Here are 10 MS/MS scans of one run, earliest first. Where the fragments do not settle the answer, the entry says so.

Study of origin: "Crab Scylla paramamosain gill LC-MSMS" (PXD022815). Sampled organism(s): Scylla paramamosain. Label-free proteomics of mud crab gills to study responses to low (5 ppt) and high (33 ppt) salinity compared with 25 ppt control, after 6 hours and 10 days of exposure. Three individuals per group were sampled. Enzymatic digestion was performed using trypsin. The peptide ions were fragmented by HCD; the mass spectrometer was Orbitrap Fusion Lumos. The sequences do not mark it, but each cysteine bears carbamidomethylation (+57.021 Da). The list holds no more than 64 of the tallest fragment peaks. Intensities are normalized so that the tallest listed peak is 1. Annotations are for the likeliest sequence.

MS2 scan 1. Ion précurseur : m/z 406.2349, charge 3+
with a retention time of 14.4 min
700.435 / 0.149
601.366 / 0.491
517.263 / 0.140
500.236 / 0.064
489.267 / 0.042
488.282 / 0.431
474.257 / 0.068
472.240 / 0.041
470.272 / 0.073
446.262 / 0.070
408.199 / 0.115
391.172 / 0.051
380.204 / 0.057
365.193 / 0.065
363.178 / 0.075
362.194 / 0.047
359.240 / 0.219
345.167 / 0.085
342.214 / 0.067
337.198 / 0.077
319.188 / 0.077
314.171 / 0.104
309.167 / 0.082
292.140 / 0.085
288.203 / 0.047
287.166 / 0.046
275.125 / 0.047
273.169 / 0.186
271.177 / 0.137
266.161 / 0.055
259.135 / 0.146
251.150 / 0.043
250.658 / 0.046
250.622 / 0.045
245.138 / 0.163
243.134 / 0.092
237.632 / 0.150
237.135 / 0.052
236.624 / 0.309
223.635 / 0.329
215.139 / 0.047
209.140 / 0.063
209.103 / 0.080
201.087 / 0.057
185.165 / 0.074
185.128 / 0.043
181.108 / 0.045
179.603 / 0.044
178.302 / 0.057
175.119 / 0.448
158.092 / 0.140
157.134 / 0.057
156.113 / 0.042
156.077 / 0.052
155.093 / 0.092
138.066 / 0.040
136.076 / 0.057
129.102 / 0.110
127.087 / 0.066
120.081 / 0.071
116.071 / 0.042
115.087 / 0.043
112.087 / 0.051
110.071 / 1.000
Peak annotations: 175.119 y(1) +R; 288.203 y(2) +L; 359.240 y(3) +A; 488.282 y(4) +E; 601.366 y(5) +I; 700.435 y(6) +V; 309.167 b(2) +HK(+43.01); 380.204 b(3) +A; 517.263 b(4) +H; 259.135 b(4)²⁺; 158.092 y(1)-NH3; 271.177 y(2)-NH3; 342.214 y(3)-NH3; 470.272 y(4)-H2O; 292.140 b(2)-NH3; 362.194 b(3)-H2O; 363.178 b(3)-NH3; 500.236 b(4)-NH3; 250.622 b(4)-NH3²⁺; 489.267 a(4); 157.134 internal AL-CO; 181.108 internal AH-CO; 185.128 internal AL; 201.087 internal EA; 209.103 internal AH; 209.140 internal HV-CO; 215.139 internal IE-CO; 237.135 internal HV; 243.134 internal IE; 314.171 internal IEA; 110.071 H immonium; 112.087 R-NH3 immonium
Best match: HK(+43.01)AHVIEALR, 75%; (+43.01)-HKAHVIEALR, 10%
The site of the modification is ambiguous.
Protein: Ribosomal protein L10 (D2DSZ1) | Precursor neutral mass: 1215.683 Da

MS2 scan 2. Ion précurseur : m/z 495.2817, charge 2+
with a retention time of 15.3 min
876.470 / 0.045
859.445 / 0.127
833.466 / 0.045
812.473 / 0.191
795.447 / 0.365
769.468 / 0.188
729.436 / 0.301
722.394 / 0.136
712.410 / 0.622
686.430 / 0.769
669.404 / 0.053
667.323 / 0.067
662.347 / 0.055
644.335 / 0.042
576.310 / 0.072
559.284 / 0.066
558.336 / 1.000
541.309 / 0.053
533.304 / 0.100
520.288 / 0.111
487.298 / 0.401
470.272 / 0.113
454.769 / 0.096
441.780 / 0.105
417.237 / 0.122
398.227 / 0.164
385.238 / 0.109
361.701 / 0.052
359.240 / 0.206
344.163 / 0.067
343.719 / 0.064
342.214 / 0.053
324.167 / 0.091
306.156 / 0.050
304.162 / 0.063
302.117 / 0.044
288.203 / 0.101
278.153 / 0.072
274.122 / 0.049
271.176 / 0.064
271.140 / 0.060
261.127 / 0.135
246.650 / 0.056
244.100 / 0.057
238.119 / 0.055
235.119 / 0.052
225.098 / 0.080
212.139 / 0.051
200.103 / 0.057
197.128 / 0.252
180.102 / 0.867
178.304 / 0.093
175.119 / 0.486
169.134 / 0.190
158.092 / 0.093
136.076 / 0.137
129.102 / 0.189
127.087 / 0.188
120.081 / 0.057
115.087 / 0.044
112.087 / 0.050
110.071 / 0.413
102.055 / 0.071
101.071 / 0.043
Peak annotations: 175.119 y(1) +R; 288.203 y(2) +L; 359.240 y(3) +A; 487.298 y(4) +Q; 558.336 y(5) +A; 729.436 y(6) +K(+43.01); 876.470 y(7) +M(+15.99); 261.127 b(2) +IM(+15.99); 158.092 y(1)-NH3; 271.176 y(2)-NH3; 342.214 y(3)-NH3; 470.272 y(4)-NH3; 541.309 y(5)-NH3; 712.410 y(6)-NH3; 812.473 y(7)-CH4SO; 859.445 y(7)-NH3; 197.128 b(2)-CH4SO; 271.140 internal AQA; 101.071 Q immonium; 112.087 R-NH3 immonium
Best match: IM(+15.99)K(+43.01)AQALR, 60%; (+43.01)-IM(+15.99)KAQALR, 30%
The site of the modification is ambiguous.
Precursor neutral mass: 988.549 Da

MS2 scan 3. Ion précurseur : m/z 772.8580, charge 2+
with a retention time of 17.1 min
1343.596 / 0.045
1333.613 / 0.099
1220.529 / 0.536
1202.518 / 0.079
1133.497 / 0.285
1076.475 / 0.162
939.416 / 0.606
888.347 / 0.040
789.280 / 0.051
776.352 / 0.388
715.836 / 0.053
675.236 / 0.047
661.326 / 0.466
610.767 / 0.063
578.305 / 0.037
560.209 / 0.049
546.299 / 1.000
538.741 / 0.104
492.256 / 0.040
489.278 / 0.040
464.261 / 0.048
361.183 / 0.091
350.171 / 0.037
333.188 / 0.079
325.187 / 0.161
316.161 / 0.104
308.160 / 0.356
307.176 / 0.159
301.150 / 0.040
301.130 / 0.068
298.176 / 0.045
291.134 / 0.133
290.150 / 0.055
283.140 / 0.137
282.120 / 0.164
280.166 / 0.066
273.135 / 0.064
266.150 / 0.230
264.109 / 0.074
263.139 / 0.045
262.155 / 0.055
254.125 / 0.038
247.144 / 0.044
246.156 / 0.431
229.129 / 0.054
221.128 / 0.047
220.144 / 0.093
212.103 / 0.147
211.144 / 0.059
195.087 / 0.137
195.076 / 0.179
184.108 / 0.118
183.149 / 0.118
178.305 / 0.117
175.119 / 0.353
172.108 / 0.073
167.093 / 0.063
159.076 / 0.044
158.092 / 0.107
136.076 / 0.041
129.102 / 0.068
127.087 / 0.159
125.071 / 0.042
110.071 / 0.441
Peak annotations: 175.119 y(1) +R; 246.156 y(2) +A; 333.188 y(3) +S; 489.278 y(5) +GV; 546.299 y(6) +G; 661.326 y(7) +D; 776.352 y(8) +D; 939.416 y(9) +Y; 1076.475 y(10) +H; 538.741 y(10)²⁺; 1133.497 y(11) +G; 1220.529 y(12) +S; 610.767 y(12)²⁺; 1333.613 y(13) +L; 715.836 y(14)²⁺ +P; 212.103 b(2) +NP; 325.187 b(3) +L; 158.092 y(1)-NH3; 229.129 y(2)-NH3; 316.161 y(3)-NH3; 1202.518 y(12)-H2O; 195.076 b(2)-NH3; 307.176 b(3)-H2O; 308.160 b(3)-NH3; 184.108 a(2); 159.076 internal SA; 167.093 internal GH-CO; 183.149 internal PL-CO; 195.087 internal GH; 211.144 internal PL; 264.109 internal SGH-H2O; 273.135 internal HY-CO; 280.166 internal PLS-H2O; 282.120 internal SGH; 298.176 internal PLS; 301.130 internal HY; 301.150 internal GGVS; 492.256 internal PLSGH; 110.071 H immonium; 136.076 Y immonium
Best match: NPLSGHYDDGGVSAR, 99%
Formula: C64H97N21O24 | Monoisotopic mass: 1543.7015 Da | Protein: Tyrosinase copper-binding domain-containing protein (O3P69_015363, A0AAW0T582) | Precursor neutral mass: 1543.701 Da

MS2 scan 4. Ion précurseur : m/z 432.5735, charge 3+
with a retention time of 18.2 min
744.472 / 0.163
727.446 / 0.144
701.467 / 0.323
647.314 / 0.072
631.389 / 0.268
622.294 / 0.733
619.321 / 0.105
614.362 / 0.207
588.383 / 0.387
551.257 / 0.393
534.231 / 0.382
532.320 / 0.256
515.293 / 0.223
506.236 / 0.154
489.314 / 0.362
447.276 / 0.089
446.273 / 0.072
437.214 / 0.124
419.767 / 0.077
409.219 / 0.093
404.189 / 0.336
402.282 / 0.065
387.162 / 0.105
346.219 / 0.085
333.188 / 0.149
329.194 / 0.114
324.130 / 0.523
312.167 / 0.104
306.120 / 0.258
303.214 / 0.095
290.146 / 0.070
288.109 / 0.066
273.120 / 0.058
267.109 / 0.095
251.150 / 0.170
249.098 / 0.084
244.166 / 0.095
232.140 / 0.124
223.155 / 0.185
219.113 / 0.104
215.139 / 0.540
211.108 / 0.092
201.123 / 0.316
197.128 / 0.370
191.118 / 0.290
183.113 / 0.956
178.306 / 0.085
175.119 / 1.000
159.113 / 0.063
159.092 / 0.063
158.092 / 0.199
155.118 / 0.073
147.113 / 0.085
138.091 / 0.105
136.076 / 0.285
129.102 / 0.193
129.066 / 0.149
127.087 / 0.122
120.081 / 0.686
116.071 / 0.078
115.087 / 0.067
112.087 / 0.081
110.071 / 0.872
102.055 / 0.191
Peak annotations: -
Best match: none found
Precursor neutral mass: 1294.699 Da

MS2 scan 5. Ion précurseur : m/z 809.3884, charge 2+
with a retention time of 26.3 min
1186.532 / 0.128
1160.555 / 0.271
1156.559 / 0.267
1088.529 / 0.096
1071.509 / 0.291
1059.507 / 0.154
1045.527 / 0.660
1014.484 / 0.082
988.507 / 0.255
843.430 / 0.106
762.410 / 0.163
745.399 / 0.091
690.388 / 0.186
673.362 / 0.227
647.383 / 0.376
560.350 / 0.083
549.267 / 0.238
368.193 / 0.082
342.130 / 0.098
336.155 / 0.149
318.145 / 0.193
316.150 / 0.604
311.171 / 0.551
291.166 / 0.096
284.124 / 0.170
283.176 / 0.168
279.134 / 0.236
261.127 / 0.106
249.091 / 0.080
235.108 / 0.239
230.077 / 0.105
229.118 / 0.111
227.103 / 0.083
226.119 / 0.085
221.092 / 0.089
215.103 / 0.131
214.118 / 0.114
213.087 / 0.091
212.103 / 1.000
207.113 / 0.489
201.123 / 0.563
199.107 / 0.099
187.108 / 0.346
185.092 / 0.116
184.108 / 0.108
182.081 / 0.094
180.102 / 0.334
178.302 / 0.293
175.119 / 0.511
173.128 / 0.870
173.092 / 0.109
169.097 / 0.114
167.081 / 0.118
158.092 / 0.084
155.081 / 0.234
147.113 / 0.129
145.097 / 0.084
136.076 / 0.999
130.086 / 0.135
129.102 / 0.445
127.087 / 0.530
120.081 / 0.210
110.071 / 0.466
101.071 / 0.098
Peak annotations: -
Best match: none found
Precursor neutral mass: 1616.762 Da

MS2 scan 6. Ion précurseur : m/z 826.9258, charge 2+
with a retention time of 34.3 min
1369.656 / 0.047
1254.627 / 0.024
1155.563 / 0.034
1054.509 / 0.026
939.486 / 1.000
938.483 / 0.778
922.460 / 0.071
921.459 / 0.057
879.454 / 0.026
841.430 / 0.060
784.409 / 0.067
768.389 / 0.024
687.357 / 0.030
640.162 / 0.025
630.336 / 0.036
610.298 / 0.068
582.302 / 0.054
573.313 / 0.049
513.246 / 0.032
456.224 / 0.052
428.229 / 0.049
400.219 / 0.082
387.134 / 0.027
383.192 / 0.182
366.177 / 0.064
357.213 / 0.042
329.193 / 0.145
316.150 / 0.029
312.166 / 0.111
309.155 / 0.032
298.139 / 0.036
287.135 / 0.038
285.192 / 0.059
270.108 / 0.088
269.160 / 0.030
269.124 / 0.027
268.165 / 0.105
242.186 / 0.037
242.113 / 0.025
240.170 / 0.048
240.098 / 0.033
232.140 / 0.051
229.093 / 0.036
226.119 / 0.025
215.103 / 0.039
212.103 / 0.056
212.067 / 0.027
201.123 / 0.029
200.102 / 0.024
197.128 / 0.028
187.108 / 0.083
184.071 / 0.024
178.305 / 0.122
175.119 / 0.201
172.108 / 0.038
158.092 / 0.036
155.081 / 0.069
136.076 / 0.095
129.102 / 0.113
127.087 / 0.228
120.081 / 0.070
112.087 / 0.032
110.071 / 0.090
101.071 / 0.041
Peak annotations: 175.119 y(1) +R; 232.140 y(2) +G; 329.193 y(3) +P; 573.313 y(5) +PF; 630.336 y(6) +G; 687.357 y(7) +G; 784.409 y(8) +P; 841.430 y(9) +G; 938.483 y(10) +P; 285.192 b(2) +LK(+43.01); 400.219 b(3) +D; 158.092 y(1)-NH3; 312.166 y(3)-NH3; 921.459 y(10)-NH3; 268.165 b(2)-NH3; 383.192 b(3)-NH3; 212.103 internal GPG; 269.124 internal GPGG; 270.108 internal DPG; 298.139 internal DVT-H2O; 309.155 internal PGPG; 316.150 internal DVT; 366.177 internal PGPGG; 456.224 internal PGGPF; 112.087 R-NH3 immonium; 120.081 F immonium
Best match: LK(+43.01)DVTDPGPGGPFPGR, 65%; (+43.01)-LKDVTDPGPGGPFPGR, 25%
The site of the modification is ambiguous.
Protein: Peptidase S1 domain-containing protein (O3P69_001225, A0AAW0UPB3) | Precursor neutral mass: 1651.837 Da

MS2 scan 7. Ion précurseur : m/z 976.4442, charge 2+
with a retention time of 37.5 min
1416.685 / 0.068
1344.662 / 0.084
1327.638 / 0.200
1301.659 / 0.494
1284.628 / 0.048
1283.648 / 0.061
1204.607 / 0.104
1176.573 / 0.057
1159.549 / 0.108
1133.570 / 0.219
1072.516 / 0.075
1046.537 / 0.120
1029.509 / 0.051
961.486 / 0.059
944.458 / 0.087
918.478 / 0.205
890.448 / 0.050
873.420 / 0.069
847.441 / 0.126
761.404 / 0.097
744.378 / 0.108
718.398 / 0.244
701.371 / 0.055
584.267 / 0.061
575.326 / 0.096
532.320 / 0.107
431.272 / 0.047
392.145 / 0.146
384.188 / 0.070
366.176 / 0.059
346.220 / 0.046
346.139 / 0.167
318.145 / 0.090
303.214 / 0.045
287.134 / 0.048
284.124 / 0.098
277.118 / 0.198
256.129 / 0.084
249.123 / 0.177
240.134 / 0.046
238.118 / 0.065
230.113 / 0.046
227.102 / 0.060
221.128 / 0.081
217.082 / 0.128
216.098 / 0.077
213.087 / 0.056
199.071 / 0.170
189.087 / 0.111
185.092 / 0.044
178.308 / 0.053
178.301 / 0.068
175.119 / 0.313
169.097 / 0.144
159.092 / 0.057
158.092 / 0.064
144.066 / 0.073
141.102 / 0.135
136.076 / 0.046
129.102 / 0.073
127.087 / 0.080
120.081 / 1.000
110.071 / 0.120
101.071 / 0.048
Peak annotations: -
Best match: no confident match
Precursor neutral mass: 1950.874 Da

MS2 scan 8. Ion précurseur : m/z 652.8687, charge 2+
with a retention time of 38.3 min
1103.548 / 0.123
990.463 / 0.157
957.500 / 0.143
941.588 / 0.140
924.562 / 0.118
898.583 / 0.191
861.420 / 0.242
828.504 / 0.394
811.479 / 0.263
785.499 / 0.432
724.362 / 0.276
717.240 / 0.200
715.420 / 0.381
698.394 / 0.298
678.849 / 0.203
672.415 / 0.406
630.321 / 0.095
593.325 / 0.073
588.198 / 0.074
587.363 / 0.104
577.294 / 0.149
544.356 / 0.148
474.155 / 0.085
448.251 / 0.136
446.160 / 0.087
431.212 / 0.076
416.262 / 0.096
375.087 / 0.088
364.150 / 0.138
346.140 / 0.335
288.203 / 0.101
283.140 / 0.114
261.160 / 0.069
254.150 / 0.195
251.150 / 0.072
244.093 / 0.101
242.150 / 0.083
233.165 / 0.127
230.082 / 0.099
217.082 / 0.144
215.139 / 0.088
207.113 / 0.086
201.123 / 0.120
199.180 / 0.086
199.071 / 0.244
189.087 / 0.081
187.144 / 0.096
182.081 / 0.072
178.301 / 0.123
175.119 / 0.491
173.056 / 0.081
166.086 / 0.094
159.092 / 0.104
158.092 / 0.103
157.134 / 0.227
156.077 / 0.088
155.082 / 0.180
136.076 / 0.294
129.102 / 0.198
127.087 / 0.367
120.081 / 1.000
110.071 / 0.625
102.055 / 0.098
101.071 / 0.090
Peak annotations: 175.119 y(1) +R; 288.203 y(2) +L; 416.262 y(3) +Q; 587.363 y(4) +K(+43.01); 715.420 y(5) +Q; 828.504 y(6) +I; 941.588 y(7) +L; 217.082 b(2) +ES; 364.150 b(3) +F; 158.092 y(1)-NH3; 698.394 y(5)-NH3; 811.479 y(6)-NH3; 924.562 y(7)-NH3; 199.071 b(2)-H2O; 346.140 b(3)-H2O; 102.055 a(1); 189.087 a(2); 101.071 Q immonium; 120.081 F immonium
Best match: ESFLIQK(+43.01)QLR, 90%
Formula: C58H97N17O17 | Monoisotopic mass: 1303.7248 Da | Precursor neutral mass: 1303.723 Da

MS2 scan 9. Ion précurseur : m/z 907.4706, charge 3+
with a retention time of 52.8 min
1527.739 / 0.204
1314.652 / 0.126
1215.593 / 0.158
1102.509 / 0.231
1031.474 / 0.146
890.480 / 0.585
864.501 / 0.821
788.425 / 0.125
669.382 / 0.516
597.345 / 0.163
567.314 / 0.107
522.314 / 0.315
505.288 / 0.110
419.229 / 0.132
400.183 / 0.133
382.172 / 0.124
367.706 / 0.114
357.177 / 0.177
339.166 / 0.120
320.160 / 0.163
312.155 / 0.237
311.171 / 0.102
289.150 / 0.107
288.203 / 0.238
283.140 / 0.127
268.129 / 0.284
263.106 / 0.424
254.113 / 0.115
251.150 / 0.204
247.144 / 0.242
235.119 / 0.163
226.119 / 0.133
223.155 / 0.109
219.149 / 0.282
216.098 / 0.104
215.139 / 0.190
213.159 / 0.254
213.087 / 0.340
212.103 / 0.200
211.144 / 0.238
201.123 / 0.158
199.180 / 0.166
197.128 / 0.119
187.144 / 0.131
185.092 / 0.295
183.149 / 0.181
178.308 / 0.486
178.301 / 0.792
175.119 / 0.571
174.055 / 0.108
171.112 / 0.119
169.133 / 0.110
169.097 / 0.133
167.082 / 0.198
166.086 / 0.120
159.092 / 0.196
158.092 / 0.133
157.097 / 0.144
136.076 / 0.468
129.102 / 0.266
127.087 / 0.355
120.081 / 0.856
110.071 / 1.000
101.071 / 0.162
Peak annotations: 175.119 y(1) +R; 288.203 y(2) +I; 522.314 y(4) +PH; 669.382 y(5) +F; 1031.474 y(8) +SCD; 1102.509 y(9) +A; 1215.593 y(10) +I; 1314.652 y(11) +V; 158.092 y(1)-NH3; 505.288 y(4)-NH3; 199.180 a(2); 312.155 internal PDV; 357.177 internal PSTA; 400.183 internal PSSQ; 567.314 internal PSTAPL; 101.071 Q immonium; 110.071 H immonium; 120.081 F immonium
Best match: LLPSTAPLPSSQPDVIASCDFPHIR at M+2, 90%
Formula: C121H192N32O37S | Monoisotopic mass: 2717.3847 Da | Protein: Alcohol acetyltransferase (O3P69_013112, A0AAW0U1R3) | Precursor neutral mass: 2719.390 Da (M+2 peak)

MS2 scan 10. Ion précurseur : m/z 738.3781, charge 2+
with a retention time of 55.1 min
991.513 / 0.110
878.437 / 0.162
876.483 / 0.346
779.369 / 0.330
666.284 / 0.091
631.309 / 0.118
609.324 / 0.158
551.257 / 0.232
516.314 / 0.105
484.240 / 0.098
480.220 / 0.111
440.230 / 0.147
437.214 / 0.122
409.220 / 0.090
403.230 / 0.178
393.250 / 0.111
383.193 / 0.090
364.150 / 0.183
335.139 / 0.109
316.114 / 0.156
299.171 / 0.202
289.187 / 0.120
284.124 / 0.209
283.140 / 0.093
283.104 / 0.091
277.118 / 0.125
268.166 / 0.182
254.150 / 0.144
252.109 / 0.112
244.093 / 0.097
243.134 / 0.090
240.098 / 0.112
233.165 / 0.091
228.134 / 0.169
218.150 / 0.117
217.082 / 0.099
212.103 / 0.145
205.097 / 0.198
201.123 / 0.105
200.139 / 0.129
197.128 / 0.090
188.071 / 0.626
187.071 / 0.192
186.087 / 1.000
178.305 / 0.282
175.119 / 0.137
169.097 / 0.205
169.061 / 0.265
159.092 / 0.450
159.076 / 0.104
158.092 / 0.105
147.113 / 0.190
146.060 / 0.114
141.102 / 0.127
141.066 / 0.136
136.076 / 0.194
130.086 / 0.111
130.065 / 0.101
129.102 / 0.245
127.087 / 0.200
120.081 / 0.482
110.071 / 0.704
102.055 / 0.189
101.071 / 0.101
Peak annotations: 147.113 y(1) +K; 393.250 y(3) +FV; 609.324 y(5) +SE; 876.483 y(8) +PAV; 991.513 y(9) +D; 186.087 b(2) +AN; 299.171 b(3) +L; 129.102 y(1)-H2O; 130.086 y(1)-NH3; 169.061 b(2)-NH3; 158.092 a(2); 268.166 internal PAV; 284.124 internal DPA; 364.150 internal SEF; 383.193 internal DPAV; 484.240 internal PAVSE; 631.309 internal PAVSEF; 102.055 E immonium; 120.081 F immonium; 159.092 W immonium
Best match: ANLWDPAVSEFVK, 99%
Formula: C69H102N16O20 | Monoisotopic mass: 1474.7456 Da | Precursor neutral mass: 1474.742 Da